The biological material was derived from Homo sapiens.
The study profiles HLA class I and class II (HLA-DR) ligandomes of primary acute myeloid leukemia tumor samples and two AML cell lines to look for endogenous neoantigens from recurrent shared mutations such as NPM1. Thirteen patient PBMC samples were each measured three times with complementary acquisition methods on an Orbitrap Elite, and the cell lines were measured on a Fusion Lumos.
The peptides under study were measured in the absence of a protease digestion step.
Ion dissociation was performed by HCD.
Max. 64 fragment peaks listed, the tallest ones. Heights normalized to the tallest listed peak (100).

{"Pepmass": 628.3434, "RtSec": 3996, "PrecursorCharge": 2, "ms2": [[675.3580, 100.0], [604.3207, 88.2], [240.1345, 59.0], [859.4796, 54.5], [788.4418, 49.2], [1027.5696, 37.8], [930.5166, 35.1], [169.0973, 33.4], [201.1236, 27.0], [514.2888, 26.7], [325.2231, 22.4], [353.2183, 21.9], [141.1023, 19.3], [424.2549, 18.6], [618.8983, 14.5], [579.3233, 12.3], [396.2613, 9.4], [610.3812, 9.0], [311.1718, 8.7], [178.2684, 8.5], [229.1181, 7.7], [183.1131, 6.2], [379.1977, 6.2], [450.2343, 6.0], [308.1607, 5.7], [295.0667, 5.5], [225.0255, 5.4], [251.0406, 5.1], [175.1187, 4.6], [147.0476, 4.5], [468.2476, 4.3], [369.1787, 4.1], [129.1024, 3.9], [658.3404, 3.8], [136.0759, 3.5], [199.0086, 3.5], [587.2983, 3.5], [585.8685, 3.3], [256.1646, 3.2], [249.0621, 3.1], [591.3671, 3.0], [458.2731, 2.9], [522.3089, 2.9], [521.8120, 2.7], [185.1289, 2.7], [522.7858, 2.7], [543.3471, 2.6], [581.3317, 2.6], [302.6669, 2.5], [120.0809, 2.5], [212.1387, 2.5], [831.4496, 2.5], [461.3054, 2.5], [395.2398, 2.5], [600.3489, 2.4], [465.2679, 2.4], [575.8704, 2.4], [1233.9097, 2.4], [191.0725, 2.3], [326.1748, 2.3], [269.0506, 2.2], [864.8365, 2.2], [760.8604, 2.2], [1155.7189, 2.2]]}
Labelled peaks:
mz,ion
175.1187,y1 +R
604.3207,y5
675.3580,y6 +A
788.4418,y7 +I
859.4796,y8 +A
930.5166,y9 +A
1027.5696,y10 +P
514.2888,y10^2
229.1181,b2 +EV
326.1748,b3 +P
468.2476,b5 +AA
581.3317,b6 +I
587.2983,y5-NH3
308.1607,b3-H2O
379.1977,b4-H2O
450.2343,b5-H2O
201.1236,a2
141.1023,internal PA-CO
169.0973,internal PA
185.1289,internal AI
240.1345,internal PAA
256.1646,internal AAI
353.2183,internal PAAI
424.2549,internal PAAIA
120.0809,imm. F
Candidate: EVPAAIAPFQGR
Estimated probability: 99%
Chemical formula: C57H90N16O16
Theoretical neutral mass: 1254.6721 Da
Mass error: +0.1 ppm
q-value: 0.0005
Source protein: Splicing factor 3B subunit 3 (SF3B3, Q15393)
Protein's organism: Homo sapiens
Precursor neutral mass: 1254.672 Da
Order taken from the database: E1-V2, P8-G11